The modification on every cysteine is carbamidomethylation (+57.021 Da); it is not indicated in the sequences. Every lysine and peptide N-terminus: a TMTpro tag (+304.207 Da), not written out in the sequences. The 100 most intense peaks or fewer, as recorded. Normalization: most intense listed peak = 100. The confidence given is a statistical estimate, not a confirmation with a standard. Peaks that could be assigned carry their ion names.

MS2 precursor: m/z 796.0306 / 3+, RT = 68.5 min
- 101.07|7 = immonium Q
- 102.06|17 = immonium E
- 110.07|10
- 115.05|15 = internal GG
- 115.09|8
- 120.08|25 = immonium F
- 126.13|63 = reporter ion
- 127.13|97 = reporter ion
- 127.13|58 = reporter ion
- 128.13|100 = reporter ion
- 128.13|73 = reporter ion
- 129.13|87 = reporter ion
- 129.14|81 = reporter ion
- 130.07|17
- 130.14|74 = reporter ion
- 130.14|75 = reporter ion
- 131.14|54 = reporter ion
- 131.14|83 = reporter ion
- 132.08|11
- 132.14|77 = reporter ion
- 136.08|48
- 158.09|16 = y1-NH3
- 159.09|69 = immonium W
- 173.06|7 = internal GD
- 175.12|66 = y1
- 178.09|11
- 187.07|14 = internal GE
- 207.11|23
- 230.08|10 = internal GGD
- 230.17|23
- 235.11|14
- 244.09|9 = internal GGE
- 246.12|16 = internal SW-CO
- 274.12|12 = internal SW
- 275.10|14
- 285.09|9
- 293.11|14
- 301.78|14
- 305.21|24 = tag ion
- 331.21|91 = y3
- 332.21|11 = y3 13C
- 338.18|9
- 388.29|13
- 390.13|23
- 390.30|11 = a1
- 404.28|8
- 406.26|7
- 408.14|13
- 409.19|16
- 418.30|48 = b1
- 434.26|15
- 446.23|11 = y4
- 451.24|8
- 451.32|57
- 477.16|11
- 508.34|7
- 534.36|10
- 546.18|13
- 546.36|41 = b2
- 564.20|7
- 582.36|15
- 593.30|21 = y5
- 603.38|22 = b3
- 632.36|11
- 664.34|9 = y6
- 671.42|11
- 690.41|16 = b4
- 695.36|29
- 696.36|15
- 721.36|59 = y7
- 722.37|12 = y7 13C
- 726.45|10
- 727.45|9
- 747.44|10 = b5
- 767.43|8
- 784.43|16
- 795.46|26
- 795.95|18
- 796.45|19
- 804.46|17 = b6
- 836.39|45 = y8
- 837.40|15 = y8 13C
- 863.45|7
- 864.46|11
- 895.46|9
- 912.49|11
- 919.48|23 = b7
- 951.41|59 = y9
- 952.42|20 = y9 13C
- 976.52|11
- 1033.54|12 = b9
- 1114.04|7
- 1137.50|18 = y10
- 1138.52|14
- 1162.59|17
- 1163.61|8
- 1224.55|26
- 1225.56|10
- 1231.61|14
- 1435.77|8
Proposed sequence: LQGSGGDGGESWDDGAFDGVR (prob. 99%)
Formula: C94[13C]7H149N27[15N]2O38
Calculated monoisotopic mass: 2385.0794 Da
Share of listed intensity explained: 70%
Neutral mass: 2385.070 Da

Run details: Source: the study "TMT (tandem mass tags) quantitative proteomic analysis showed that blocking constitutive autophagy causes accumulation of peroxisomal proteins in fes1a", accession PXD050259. The sample was taken from Arabidopsis thaliana. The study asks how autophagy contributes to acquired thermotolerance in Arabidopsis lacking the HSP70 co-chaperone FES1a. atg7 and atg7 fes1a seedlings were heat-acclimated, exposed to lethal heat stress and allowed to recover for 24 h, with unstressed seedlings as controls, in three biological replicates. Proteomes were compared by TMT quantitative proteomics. The sample: material: seedlings; medium: MS solid medium. The proteins underwent trypsin digestion. These are HCD spectra acquired on Q Exactive HF.